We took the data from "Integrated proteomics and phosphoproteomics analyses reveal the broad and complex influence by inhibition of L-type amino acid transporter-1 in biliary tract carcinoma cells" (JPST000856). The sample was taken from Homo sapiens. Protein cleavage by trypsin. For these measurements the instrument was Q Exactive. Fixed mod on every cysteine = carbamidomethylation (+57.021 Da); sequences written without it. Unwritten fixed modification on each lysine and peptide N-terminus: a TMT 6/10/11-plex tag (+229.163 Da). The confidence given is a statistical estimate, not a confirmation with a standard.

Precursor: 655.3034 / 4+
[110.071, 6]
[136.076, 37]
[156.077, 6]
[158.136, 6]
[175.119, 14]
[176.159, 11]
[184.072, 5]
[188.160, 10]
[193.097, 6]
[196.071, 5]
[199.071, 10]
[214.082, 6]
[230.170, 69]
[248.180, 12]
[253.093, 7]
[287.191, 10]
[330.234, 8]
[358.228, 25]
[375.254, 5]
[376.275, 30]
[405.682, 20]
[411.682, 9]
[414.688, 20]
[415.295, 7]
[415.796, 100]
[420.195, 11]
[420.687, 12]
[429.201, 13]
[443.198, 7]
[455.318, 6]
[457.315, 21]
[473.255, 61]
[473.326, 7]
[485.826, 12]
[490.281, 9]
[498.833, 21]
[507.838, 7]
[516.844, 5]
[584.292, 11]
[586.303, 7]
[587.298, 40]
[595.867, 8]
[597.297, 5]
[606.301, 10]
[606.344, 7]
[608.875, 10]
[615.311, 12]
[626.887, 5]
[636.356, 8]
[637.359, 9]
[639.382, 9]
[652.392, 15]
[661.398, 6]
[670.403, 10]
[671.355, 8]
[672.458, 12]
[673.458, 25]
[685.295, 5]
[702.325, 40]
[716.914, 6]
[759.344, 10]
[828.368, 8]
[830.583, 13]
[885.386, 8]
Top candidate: GADNDGS[+79.9663]GSESGYTT[+79.9663]PKK (prob. 65%); else GADNDGS[+79.9663]GS[+79.9663]ESGYTTPKK (prob. 15%); else GADNDGS[+79.9663]GSES[+79.9663]GYTTPKK (prob. 15%)
Same sequence; the site is what is uncertain.
Taxon: Homo sapiens
Precursor neutral mass: 2617.184 Da
Peak assignments, taking the likeliest candidate:
- 136.076: imm Y
- 230.170: intact tag
- 287.191: b1
- 330.234: a2
- 358.228: b2
- 376.275: y1
- 415.796: y3^2
- 455.318: internal PK
- 457.315: y4-H3PO4^2
- 473.255: b3
- 507.838: y5-H3PO4^2
- 587.298: b4
- 661.398: y8-H3PO4^2
- 685.295: b5-NH3
- 702.325: b5
- 759.344: b6
- 828.368: b7-H3PO4
- 830.583: y3
- 885.386: b8-H3PO4